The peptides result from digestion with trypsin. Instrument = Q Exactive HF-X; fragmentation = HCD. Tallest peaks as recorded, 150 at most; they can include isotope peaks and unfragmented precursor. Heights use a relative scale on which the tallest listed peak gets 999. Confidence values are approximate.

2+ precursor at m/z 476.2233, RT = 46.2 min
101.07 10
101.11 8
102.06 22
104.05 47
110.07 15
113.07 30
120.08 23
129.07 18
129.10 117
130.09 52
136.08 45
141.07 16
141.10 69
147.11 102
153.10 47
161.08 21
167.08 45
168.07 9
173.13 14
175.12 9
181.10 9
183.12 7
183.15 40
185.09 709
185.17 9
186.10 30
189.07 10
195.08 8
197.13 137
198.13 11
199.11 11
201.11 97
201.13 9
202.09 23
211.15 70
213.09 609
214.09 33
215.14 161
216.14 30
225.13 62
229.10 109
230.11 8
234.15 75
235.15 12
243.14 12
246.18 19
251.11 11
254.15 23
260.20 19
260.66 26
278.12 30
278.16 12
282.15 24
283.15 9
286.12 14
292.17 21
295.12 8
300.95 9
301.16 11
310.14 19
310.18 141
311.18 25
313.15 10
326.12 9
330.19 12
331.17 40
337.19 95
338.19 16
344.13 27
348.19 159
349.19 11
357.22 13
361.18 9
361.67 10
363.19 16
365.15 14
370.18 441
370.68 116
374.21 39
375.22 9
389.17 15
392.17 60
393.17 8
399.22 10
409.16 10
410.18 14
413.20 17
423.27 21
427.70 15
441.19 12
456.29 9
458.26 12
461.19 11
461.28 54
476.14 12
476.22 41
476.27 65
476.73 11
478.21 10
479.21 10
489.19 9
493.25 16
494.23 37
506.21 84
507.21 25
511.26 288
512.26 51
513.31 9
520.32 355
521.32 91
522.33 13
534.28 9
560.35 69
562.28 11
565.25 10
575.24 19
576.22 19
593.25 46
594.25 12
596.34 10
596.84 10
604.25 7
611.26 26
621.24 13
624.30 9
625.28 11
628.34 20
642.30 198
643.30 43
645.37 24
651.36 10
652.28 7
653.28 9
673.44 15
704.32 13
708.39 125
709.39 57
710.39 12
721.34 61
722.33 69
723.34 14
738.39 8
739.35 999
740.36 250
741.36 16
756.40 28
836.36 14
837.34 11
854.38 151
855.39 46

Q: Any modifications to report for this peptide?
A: No, none to report.

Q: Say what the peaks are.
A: 101.11 Imm-K; 104.05 Imm-M; 129.10 y1-18; 130.09 y1-17; 136.08 Imm-Y; 147.11 y1; 185.09 a2; 186.10 a2 M+1; 195.08 b2-18; 201.11 int. PM-28; 202.09 int. NS; 213.09 b2; 214.09 b2 M+1; 216.14 y2-18; 229.10 int. PM; 230.11 int. PM M+1; 234.15 y2; 235.15 y2 M+1; 278.12 int. YN; 282.15 a3; 295.12 int. MY; 310.14 b3; 330.19 y3-18; 331.17 y3-17; 344.13 int. DPM; 348.19 y3; 349.19 y3 M+1; 361.18 y6-18^2; 361.67 y6-17^2; 370.18 y6^2; 370.68 y6^2 M+1; 392.17 int. PMY; 393.17 int. PMY M+1; 409.16 int. MYN; 427.70 y7^2; 441.19 b4; 476.22 precursor^2; 476.73 precursor^2 M+1; 493.25 y4-18; 494.23 y4-17; 506.21 int. PMYN; 511.26 y4; 512.26 y4 M+1; 593.25 int. PMYNS; 594.25 int. PMYNS M+1; 604.25 b5; 625.28 y5-17; 642.30 y5; 643.30 y5 M+1; 721.34 y6-18; 722.33 y6-17; 723.34 y6-17 M+1; 739.35 y6; 740.36 y6 M+1; 741.36 y6 M+2; 854.38 y7; 855.39 y7 M+1

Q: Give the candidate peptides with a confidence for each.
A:
1. PDPMYNSK, 99%

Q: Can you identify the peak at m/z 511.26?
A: That's y4 at m/z 511.26, in other words the last 4 residues (YNSK), charge 1+.

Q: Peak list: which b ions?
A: b2, b3, b4 and b5.